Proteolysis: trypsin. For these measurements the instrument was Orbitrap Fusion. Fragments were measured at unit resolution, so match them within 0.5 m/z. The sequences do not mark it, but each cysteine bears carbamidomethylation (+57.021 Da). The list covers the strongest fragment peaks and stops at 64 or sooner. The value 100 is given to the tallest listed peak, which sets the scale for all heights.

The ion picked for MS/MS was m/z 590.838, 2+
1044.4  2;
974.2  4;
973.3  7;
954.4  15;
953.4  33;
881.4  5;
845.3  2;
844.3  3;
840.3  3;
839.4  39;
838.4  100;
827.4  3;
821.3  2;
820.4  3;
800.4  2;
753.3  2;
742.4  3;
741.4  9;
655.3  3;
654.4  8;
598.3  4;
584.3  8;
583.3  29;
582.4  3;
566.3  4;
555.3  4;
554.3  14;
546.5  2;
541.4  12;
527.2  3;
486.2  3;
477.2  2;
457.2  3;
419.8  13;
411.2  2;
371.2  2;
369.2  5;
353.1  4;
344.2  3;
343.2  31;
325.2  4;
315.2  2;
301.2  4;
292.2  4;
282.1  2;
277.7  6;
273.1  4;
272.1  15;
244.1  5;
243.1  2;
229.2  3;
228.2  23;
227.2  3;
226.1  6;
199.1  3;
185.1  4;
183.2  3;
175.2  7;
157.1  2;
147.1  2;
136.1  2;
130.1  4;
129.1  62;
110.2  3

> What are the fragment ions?
mz,ion
157.1,y1-H2O
175.2,y1
228.2,b2
315.2,a3
325.2,b3-H2O
343.2,b3
419.8,y8 2+
486.2,y4
527.2,b5
541.4,y10 2+
566.3,y5-NH3
583.3,y5
584.3,y5 M+1
598.3,b6
654.4,y6
655.3,y6 M+1
741.4,y7
742.4,y7 M+1
820.4,y8-H2O
838.4,y8
839.4,y8 M+1
953.4,y9
954.4,y9 M+1

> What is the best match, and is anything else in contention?
VKDPSAPPLTR - very strong

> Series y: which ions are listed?
y1, y4, y5, y6, y7, y8, y9 and y10.

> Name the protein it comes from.
Protein asunder (Asun, Q9VEX5, Drosophila melanogaster), residues 443 to 453.

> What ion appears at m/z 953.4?
The identity of the m/z 953.4 peak is y9: the last 9 residues (DPSAPPLTR), charge 1+.